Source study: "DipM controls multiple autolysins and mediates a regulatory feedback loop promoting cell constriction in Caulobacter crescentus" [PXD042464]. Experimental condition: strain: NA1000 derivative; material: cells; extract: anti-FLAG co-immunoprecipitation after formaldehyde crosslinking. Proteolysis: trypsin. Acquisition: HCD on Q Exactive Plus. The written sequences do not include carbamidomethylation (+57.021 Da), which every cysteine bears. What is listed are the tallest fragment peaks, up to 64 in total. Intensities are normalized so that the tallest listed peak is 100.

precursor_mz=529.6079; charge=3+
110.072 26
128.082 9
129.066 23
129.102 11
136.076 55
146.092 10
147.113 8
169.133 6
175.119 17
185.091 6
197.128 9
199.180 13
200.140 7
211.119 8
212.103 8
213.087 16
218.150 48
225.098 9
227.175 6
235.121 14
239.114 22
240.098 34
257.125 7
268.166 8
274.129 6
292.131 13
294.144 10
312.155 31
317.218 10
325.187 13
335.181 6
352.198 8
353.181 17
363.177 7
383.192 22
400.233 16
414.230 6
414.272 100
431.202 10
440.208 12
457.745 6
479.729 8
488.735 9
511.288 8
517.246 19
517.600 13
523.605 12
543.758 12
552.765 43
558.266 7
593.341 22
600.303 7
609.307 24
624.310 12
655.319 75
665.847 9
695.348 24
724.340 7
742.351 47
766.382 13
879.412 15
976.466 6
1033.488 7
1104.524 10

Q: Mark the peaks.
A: {"y1 +R": 175.119, "y4 +GYY": 558.266, "y5 +P": 655.319, "y6 +S": 742.351, "y7 +H": 879.412, "y7++": 440.208, "y8 +P": 976.466, "y8++": 488.735, "y9 +G": 1033.488, "y9++": 517.246, "y10 +A": 1104.524, "y10++": 552.765, "y11++ +I": 609.307, "y12++ +I": 665.847, "b2 +QQ": 257.125, "y6-H2O": 724.340, "y7-H2O++": 431.202, "y8-H2O++": 479.729, "y10-H2O++": 543.758, "y11-H2O++": 600.303, "b2-H2O": 239.114, "b2-NH3": 240.098, "b3-H2O": 352.198, "b3-NH3": 353.181, "b6-H2O": 593.341, "b8-H2O++": 414.230, "b9-H2O++": 457.745, "p-H2O+++": 523.605, "internal SP": 185.091, "internal II-CO": 199.180, "internal HS": 225.098, "internal II": 227.175, "internal PH": 235.121, "internal AGPH": 363.177, "immonium H": 110.072, "immonium Y": 136.076}

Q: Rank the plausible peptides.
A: QQIIAGPHSPGYYR [99%]
Probable second peptide in the scan: GAYAAAYNTR/2 at m/z 529.26, with b2 129.066, b3 292.131, y5 624.310, y6 695.348, y7 766.382